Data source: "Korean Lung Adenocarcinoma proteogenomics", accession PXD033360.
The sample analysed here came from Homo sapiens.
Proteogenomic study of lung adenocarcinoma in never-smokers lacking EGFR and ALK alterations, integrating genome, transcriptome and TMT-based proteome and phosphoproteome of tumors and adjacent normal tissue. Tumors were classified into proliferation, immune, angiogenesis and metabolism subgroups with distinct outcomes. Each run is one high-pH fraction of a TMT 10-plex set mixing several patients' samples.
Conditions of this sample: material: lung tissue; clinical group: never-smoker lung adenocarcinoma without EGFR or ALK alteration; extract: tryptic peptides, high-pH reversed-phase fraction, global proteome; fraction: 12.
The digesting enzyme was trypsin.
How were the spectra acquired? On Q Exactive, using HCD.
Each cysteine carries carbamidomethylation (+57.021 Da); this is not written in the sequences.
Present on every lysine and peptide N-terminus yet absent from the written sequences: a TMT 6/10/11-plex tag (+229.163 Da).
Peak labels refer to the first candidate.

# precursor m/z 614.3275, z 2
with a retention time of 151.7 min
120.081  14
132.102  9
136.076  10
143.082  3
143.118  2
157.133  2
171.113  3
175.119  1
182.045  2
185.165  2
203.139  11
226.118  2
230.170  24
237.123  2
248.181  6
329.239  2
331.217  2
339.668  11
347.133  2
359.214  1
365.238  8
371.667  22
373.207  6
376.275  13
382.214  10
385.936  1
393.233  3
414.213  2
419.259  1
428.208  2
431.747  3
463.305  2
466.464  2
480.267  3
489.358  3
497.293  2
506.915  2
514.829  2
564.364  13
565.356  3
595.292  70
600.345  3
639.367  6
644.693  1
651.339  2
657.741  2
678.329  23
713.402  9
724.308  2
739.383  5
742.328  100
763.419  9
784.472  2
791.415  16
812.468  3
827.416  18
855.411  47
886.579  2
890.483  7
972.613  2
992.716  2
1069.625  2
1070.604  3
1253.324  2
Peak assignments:
- y1, 132.10
- Y immonium, 136.08
- internal AA, 143.08
- internal VA-CO, 143.12
- internal VA, 171.11
- y2, 203.14
- tag ion, 230.17
- a1, 365.24
- b1, 393.23
- b2, 480.27
- b3, 595.29
- b4-CH4SO, 678.33
- b4, 742.33
- b5-CH4SO, 791.42
- a5, 827.42
- b5, 855.41
- b6-CH4SO, 890.48
Peptide matches:
1. YSDM(+15.99)IVAAI [very high]
Modifications: oxidation on M4 | Calculated mass: 1226.6420 Da | Mass error: -1.2 ppm | Matched intensity: 65% | Cleavages seen: 7 of 8 | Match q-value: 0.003 | Protein's organism: Homo sapiens | Termini: one end was not made by the enzyme | Residues whose order the peaks leave open: V6-A7